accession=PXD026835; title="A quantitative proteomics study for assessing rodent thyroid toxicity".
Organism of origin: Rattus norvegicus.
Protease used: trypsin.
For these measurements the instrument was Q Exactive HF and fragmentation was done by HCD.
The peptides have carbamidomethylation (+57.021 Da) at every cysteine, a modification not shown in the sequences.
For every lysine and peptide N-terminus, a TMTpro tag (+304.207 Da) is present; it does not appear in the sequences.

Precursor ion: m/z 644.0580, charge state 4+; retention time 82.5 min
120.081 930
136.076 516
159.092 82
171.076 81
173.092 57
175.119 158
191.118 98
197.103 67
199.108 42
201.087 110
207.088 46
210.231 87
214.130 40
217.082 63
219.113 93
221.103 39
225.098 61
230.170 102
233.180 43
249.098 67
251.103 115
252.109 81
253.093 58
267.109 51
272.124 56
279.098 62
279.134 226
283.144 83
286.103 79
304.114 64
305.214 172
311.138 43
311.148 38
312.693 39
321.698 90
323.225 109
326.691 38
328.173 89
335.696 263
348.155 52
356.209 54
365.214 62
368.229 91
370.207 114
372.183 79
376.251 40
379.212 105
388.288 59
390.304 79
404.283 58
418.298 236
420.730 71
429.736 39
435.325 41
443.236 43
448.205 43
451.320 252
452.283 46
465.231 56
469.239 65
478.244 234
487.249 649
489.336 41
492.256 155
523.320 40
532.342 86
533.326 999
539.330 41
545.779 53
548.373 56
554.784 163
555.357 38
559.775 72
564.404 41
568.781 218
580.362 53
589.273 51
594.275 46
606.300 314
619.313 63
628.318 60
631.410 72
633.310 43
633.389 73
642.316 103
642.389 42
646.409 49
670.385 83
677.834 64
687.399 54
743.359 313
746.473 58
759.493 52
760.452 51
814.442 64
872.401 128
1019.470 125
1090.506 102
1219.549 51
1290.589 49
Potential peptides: {"LDHSTDYFAEAFEHNGRPY": "99%"}
Calculated mass: 2572.1944 Da
Precursor error: +3.3 ppm
Bonds covered: 16 of 18
Protein match: 1,4-alpha-glucan branching enzyme (Gbe1, A0A0G2JTB2)
Taxon: Rattus norvegicus
Termini: one end was not made by the enzyme
Fragment matches: 120.081 immonium F, 136.076 immonium Y, 173.092 internal AE-CO, 191.118 internal FA-CO, 197.103 internal HS-CO, 201.087 internal AE, 207.088 internal HS-H2O, 214.130 internal GR, 217.082 internal TD, 219.113 internal FA, 225.098 internal HS, 249.098 internal EH-H2O, 251.103 internal DY-CO, 252.109 internal HN, 253.093 internal DH, 267.109 internal EH, 272.124 internal AEA, 279.098 internal DY, 279.134 y2, 283.144 internal YF-CO, 286.103 internal STD-H2O, 304.114 internal STD, 305.214 whole tag, 311.138 internal YF, 326.691 b3-H2O++, 328.173 internal NGR, 335.696 b3++, 348.155 internal FAE, 370.207 b4-H2O++, 372.183 y6++, 379.212 b4++, 390.304 a1, 418.298 b1, 420.730 b5-H2O++, 429.736 b5++, 465.231 internal HNGR, 478.244 b6-H2O++, 487.249 b6++, 492.256 y4, 533.326 b2, 559.775 b7-H2O++, 568.781 b7++, 589.273 y5-NH3, 606.300 y5, 633.310 b8-H2O++, 642.316 b8++, 642.389 a3, 670.385 b3, 677.834 b9++, 743.359 y6, 872.401 y7, 1019.470 y8, 1090.506 y9, 1219.549 y10, 1290.589 y11